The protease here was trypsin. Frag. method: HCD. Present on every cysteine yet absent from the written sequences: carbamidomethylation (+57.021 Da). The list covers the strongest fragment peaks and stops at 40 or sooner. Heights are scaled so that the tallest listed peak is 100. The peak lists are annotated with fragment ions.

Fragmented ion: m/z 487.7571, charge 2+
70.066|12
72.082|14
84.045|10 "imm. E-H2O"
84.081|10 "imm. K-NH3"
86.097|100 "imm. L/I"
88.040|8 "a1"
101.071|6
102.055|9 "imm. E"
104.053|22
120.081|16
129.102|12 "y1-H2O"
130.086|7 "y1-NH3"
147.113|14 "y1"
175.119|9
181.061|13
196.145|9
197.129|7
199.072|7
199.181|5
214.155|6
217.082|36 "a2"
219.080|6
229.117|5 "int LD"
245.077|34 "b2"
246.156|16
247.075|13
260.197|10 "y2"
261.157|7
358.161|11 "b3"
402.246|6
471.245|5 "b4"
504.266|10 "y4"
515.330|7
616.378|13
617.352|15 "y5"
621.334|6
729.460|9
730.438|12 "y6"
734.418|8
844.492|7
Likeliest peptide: DELLDELK - confident, 99%
Precursor error: +2.9 ppm
Matched intensity: 58%
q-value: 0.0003
Order not fixed by the main ion series: D1-E2, D5-E6